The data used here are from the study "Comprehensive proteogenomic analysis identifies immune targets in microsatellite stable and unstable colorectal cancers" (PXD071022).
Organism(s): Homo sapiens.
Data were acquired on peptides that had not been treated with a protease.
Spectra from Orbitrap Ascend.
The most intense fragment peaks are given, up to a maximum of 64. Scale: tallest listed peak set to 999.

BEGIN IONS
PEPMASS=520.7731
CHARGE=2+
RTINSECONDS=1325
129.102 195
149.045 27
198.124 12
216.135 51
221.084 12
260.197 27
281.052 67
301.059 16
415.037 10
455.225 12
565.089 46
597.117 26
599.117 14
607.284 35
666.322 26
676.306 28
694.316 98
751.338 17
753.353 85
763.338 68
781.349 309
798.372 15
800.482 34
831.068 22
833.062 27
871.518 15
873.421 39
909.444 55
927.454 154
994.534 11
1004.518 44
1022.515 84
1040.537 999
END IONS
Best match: RYAESSSKL, 85%; DRTSFSSKL, 15%
More than one peptide fits the precursor and some of the fragments.
Elemental formula: C44H73N13O16 | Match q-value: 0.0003 | From protein: Ankycorbin (RAI14, Q9P0K7) | Protein positions: 868-876 | Neutral mass: 1039.532 Da | Residues the ladder does not order: R1-S5
What each peak is, taking the likeliest candidate: 1040.537 is p, 781.349 is b7, 694.316 is b6, 753.353 is a7, 763.338 is b7-18, 909.444 is b8, 607.284 is b5, 676.306 is b6-18, 260.197 is y2, 666.322 is a6, 455.225 is b8(2+)